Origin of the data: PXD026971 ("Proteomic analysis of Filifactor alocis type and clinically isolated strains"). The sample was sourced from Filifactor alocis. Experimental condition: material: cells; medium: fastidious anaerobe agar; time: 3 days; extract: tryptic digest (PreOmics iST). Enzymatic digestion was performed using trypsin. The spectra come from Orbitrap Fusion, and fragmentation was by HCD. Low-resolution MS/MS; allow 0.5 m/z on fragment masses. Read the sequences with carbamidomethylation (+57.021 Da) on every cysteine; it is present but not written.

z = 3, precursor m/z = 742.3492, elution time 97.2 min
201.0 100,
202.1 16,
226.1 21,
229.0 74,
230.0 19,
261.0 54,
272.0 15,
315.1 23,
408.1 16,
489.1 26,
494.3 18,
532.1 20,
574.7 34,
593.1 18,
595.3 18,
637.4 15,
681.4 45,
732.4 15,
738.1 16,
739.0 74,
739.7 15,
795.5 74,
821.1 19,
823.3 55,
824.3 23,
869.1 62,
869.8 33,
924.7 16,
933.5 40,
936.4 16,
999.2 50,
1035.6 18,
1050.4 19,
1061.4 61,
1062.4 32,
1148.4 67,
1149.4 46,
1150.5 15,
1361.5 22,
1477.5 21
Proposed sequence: DLMEFLDGGVSPYHAVESMK
Posterior probability: 99%
Chemical formula: C98H149N23O32S2 | Calculated monoisotopic mass: 2224.0180 Da | Observed mass: 2224.026 Da | Stretches of unproven order: D1-L2, G8-V10, P12-A15, E17-K20
Annotation: 201.0 -> a2, 739.0 -> y14++, 795.5 -> y15++, 229.0 -> b2, 1148.4 -> y10, 869.1 -> y16++, 1061.4 -> y9, 261.0 -> y2-NH3, 999.2 -> y18++, 1149.4 -> y10 iso1, 681.4 -> y13++, 933.5 -> y17++, 574.7 -> y10++, 1062.4 -> y9 iso1, 489.1 -> b4, 1361.5 -> y13, 593.1 -> y5, 494.3 -> y4